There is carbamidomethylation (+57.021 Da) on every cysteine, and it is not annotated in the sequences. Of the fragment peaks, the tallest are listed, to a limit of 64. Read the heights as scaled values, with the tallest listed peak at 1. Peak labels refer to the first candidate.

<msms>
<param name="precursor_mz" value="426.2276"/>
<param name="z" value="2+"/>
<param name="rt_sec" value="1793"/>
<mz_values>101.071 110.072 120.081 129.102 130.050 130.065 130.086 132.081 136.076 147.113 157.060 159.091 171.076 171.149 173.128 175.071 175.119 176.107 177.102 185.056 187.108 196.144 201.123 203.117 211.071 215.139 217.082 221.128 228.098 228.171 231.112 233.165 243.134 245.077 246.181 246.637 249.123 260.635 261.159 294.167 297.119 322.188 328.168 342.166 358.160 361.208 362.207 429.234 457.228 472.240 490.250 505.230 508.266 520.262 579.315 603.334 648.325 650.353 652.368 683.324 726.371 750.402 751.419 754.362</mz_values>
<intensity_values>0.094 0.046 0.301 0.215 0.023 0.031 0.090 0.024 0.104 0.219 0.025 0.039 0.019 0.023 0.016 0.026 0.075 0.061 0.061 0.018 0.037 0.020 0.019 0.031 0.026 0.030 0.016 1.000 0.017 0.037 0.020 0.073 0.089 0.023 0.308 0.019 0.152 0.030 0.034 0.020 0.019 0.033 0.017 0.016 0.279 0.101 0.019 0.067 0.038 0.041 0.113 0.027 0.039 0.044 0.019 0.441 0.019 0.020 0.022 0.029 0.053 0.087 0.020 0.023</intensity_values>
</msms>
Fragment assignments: 147.113: y1 +K; 246.181: y2 +V; 361.208: y3 +D; 490.250: y4 +E; 603.334: y5 +L; 750.402: y6 +F; 249.123: b2 +TF; 362.207: b3 +L; 129.102: y1-H2O; 130.086: y1-NH3; 228.171: y2-H2O; 472.240: y4-H2O; 231.112: b2-H2O; 221.128: a2; 215.139: LE-CO internal; 217.082: ED-CO internal; 233.165: FL-CO internal; 243.134: LE internal; 245.077: ED internal; 261.159: FL internal; 358.160: LED internal; 457.228: LEDV internal; 505.230: FLED internal; 120.081: immonium F
Sequences that fit:
#1 TFLEDVK, 0.99
Elemental formula: C39H62N8O13
Calculated mass: 850.4436 Da
Share of listed intensity explained: 74%
Bond coverage: 6 of 6
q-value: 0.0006
Organism: Bos taurus
Cleavage: one end was not made by the enzyme
Order not fixed by the main ion series: none

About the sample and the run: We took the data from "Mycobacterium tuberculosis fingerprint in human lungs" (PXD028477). Species in the dataset: Homo sapiens and Mycobacterium tuberculosis H37Rv. Peptides were produced with trypsin as the protease. Acquisition was done on Q Exactive HF-X.